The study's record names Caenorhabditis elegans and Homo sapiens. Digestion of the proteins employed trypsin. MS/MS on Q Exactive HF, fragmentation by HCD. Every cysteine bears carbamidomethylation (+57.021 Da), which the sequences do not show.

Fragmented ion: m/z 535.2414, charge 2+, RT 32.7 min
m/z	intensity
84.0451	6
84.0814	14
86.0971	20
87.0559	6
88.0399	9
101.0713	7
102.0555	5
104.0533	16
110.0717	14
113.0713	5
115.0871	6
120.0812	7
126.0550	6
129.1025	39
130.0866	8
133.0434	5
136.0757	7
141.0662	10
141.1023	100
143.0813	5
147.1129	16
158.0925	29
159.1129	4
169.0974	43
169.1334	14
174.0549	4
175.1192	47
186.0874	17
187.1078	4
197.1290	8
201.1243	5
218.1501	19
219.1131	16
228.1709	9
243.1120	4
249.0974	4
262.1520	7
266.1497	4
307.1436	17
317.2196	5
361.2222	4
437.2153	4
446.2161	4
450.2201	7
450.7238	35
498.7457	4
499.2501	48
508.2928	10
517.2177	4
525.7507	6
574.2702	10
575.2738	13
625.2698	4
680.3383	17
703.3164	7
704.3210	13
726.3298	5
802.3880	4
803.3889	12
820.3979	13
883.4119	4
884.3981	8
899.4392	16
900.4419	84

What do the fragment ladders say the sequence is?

Precursor m/z 535.2414 at 2+ works out to 1068.468 Da neutral mass.

y series, read from the C-terminus, beginning at water plus a proton (19.018):
y1 175.1192: +156.1014 = R
y2 262.1520: +87.0328 = S
y3 361.2222: +99.0702 = V
y4 508.2928: +147.0706 = F
y6 680.3383: +172.0455 = a mass that would fit D + G
y8 884.3981: +204.0598 = a mass that would fit G + M(+15.99)
Step from the final y ion to the whole peptide (MH+): 185.08 = a mass that would fit A + N, or G + Q

We read the b series from the N-terminus, starting from a proton (1.007):
b2 186.0874: +185.0801 = a mass that would fit A + N, or G + Q
b3 243.1120: +57.0246 = G

From b 243.1120, y 680.3383 and the neutral mass: 147.03 = M(+15.99)

What the steps support is <185.0801>GM[+15.9949]<172.0455>FVSR; they leave the rest open.

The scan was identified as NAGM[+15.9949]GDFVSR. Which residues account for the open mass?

185.0801 Da is NA, whose residues add up to 185.080.
172.0455 Da is GD, whose residues add up to 172.048.
Calculated mass 1068.466 Da; observed 1068.468 Da.

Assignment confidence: 99%
Fragment matches:
| m/z | ion |
|---|---|
| 175.1192 | y1 |
| 262.1520 | y2 |
| 361.2222 | y3 |
| 508.2928 | y4 |
| 680.3383 | y6 |
| 884.3981 | y8 |
| 186.0874 | b2 |
| 243.1120 | b3 |
| 820.3979 | y8-CH4SO |
| 87.0559 | a1 |
| 158.0925 | a2 |
| 88.0399 | Imm-D |
| 104.0533 | Imm-M |
| 120.0812 | Imm-F |
Looks chimeric with: APPVEHFDR [z=2] - b2 169.0974, b3 266.1497, y3 437.2153, y5 703.3164, y6 802.3880, y7 899.4392